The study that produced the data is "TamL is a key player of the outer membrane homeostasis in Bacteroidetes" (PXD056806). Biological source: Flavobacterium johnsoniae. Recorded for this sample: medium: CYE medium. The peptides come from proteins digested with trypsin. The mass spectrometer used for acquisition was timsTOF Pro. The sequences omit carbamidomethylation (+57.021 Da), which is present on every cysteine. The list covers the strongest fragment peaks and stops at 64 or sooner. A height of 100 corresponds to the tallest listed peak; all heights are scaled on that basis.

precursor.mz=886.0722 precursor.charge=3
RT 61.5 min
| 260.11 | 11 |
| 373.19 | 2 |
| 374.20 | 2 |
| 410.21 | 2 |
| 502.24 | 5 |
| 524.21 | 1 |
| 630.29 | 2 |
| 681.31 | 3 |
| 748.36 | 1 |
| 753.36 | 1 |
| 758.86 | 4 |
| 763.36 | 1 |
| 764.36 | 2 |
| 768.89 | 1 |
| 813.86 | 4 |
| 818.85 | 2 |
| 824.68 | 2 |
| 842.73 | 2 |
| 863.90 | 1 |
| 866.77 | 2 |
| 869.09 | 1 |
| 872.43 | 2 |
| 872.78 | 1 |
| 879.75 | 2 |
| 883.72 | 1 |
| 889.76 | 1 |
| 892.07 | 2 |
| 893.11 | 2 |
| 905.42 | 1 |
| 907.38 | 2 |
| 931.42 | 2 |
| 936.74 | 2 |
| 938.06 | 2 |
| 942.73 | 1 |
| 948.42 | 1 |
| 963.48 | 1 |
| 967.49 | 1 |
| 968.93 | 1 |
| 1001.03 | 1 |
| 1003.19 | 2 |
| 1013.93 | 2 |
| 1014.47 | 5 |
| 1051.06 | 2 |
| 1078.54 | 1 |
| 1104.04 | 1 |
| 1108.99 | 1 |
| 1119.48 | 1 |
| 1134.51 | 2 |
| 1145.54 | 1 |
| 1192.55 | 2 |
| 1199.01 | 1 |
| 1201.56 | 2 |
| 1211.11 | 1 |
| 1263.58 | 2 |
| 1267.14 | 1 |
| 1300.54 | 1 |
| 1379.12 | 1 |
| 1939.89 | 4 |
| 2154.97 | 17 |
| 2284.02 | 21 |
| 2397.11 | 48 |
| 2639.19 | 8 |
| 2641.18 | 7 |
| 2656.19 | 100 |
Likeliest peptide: MQIEQSDVVSFHNYNTPQDFEK
Match confidence: fairly confident, 90%
Other contenders: -
Elemental formula: C116H170N30O40S
Mass error: +1.4 ppm
Cleavages seen: 8 of 21
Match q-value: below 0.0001
Organism: Flavobacterium johnsoniae
Order not shown by the fragments: M1-Q2, D7-V8, S10-T16, P17-K22
Assigned peaks: [(260.11, "b2"), (373.19, "b3"), (502.24, "b4"), (630.29, "b5"), (763.36, "y6"), (813.86, "y13++"), (931.42, "b8"), (1108.99, "b19-NH3++"), (1939.89, "y16"), (2154.97, "y18"), (2284.02, "y19"), (2397.11, "y20"), (2656.19, "parent")]